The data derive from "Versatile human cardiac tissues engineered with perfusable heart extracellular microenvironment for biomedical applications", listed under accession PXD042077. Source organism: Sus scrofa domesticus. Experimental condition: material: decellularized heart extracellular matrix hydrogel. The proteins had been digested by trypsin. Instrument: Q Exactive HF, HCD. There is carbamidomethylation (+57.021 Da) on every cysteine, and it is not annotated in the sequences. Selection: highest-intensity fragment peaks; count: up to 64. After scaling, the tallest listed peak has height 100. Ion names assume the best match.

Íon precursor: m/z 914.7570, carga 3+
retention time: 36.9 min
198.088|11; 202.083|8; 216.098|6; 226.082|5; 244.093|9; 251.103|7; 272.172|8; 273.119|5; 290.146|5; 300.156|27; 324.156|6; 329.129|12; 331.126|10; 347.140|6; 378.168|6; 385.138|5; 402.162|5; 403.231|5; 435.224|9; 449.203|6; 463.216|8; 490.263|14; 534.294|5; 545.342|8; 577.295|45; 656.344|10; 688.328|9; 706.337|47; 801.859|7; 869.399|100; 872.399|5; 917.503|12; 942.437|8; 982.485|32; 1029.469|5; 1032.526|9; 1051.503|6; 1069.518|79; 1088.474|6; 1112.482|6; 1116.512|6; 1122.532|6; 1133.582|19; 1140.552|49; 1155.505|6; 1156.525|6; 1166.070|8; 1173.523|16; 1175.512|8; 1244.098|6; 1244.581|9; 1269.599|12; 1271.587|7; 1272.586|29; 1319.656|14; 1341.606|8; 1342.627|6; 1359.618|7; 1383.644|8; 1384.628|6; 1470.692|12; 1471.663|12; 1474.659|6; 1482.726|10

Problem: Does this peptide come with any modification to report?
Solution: Yes. What should be reported: deamidation on Q20.

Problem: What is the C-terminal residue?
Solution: Arginine [R].

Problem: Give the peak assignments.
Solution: 290.146 = y2 +DR | 403.231 = y3 +I | 490.263 = y4 +S | 577.295 = y5 +S | 706.337 = y6 +Q[+0.9840] | 869.399 = y7 +Y | 982.485 = y8 +L | 1069.518 = y9 +S | 1140.552 = y10 +A | 1269.599 = y11 +E | 1383.644 = y12 +N | 1470.692 = y13 +S | 300.156 = b3 +ALD | 463.216 = b4 +Y | 942.437 = b8 | 1029.469 = b9 +S | 1116.512 = b10 +S | 1173.523 = b11 +G | 1272.586 = b12 +V | 1359.618 = b13 +S | 801.859 = b15^2 +NE | 273.119 = y2-NH3 | 688.328 = y6-H2O | 1051.503 = y9-H2O | 1122.532 = y10-H2O | 1155.505 = b11-H2O | 1341.606 = b13-H2O | 435.224 = a4 | 202.083 = internal-SN | 216.098 = internal-QD-CO | 244.093 = internal-QD | 331.126 = internal-SNE | 378.168 = internal-DYV | 402.162 = internal-SNEA

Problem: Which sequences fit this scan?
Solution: ALDYVQDHSSGVSNEASLYQ[+0.9840]SSIDR (high)

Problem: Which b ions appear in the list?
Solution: b3, b4, b8, b9, b10, b11, b12, b13 and b15.

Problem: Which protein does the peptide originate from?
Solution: Sorbin and SH3 domain containing 2 (A0A8D1EKN5), residues 618 to 642; the same sequence is also encoded elsewhere (other genes: 16).